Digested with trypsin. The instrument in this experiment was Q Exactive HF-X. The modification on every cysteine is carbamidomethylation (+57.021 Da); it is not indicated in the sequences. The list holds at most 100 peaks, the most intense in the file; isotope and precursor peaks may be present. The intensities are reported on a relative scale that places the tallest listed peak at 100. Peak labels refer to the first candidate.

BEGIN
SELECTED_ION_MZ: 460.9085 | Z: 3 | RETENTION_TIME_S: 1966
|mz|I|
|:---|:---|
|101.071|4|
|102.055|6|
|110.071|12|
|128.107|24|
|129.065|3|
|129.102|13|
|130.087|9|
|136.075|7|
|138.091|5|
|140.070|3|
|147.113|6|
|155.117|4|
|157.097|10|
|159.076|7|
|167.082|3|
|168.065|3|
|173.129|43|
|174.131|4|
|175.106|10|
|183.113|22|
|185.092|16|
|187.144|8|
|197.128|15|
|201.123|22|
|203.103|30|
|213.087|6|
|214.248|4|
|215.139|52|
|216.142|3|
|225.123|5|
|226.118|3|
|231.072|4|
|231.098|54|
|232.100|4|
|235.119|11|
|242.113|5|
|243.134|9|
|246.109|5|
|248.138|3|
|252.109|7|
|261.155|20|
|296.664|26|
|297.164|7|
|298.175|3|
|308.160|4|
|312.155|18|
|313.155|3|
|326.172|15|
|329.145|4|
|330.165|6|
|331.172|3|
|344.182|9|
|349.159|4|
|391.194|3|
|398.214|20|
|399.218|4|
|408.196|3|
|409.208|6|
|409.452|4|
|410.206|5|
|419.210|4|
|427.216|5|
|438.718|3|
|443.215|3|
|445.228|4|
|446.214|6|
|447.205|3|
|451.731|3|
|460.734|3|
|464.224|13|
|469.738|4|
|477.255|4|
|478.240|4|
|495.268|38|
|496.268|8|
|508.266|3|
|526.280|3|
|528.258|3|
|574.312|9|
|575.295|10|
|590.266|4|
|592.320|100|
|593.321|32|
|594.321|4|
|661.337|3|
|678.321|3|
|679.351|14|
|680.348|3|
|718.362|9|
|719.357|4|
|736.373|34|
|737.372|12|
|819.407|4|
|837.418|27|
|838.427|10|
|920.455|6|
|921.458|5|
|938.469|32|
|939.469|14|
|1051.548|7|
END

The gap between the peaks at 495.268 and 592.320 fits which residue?
The residue mass of proline (P) is 97.053, which matches the gap of 97.052.

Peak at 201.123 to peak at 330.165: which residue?
Spacing 129.042 -> glutamate (E), residue mass 129.043.

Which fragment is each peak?
147.11: y1
261.16: y2
398.21: y3
495.27: y4
248.14: y4^2
592.32: y5
296.66: y5^2
679.35: y6
736.37: y7
837.42: y8
419.21: y8^2
938.47: y9
469.74: y9^2
1051.55: y10
526.28: y10^2
201.12: b2
330.17: b3
129.10: y1-18
130.09: y1-17
477.26: y4-18
478.24: y4-17
575.30: y5-17
661.34: y6-18
718.36: y7-18
819.41: y8-18
410.21: y8-18^2
920.46: y9-18
183.11: b2-18
312.16: b3-18
173.13: a2
157.10: int(SP-28)
159.08: int(TG)
167.08: int(SP-18)
175.11: int(TT-28)
185.09: int(SP)
187.14: int(IT-28)
197.13: int(IT-18)
203.10: int(TT)
213.09: int(TE-18)
215.14: int(IT)
225.12: int(EI-18)
231.10: int(TE)
235.12: int(PH)
242.11: int(GSP)
243.13: int(EI)
246.11: int(TGS)
252.11: int(HN)
326.17: int(TEI-18)
344.18: int(TEI)
349.16: int(PHN)
445.23: int(TEIT)
446.21: int(PPHN)
102.06: E immonium
110.07: H immonium
174.13: a2 isotope
216.14: int(IT) isotope
232.10: int(TE) isotope
297.16: y5^2 isotope
313.16: b3-18 isotope
399.22: y3 isotope
496.27: y4 isotope
593.32: y5 isotope
594.32: y5 2nd isotope
737.37: y7 isotope
838.43: y8 isotope
921.46: y9-18 isotope
939.47: y9 isotope

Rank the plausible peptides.
1. VTEITTGSPPHNK (confidence 99%)